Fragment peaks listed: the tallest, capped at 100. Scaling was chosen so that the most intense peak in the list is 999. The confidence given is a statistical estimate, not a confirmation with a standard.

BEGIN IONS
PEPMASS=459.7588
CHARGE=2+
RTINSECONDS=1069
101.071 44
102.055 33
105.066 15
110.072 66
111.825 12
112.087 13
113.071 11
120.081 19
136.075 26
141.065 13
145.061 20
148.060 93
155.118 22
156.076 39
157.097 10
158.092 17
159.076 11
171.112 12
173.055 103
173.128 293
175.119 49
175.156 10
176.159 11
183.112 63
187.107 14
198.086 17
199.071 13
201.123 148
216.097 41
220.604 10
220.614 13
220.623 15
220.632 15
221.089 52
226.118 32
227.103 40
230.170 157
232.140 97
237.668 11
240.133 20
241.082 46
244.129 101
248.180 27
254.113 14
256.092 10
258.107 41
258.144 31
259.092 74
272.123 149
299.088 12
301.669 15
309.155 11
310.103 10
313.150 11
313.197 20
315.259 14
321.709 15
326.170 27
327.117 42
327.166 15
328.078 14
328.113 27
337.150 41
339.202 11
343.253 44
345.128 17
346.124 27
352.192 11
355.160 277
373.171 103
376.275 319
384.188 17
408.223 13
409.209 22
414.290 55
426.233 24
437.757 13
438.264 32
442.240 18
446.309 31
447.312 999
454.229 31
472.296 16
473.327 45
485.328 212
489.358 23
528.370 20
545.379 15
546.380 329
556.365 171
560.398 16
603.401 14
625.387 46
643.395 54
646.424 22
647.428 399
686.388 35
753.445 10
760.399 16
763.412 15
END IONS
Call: (tmt)-LAAASQE - 55%; or (tmt)-IAAASQE - 35%
Neutral mass: 917.503 Da
Interpreted peaks (top candidate): 101.071 (Imm-Q), 102.055 (Imm-E), 148.060 (y1), 230.170 (intact tag), 258.107 (y2-H2O), 259.092 (y2-NH3), 315.259 (a1), 343.253 (b1), 346.124 (y3-NH3), 414.290 (b2), 485.328 (b3), 528.370 (a4), 556.365 (b4), 625.387 (b5-H2O), 643.395 (b5), 753.445 (b6-H2O)

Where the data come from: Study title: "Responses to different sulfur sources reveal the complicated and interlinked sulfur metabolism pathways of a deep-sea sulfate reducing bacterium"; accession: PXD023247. The material is from Oceanidesulfovibrio marinus. Sample conditions: run type: fraction series; strain: CS1; material: cells. Proteins were subjected to digestion with trypsin. Mass spectrometer Q Exactive Plus, fragmentation HCD.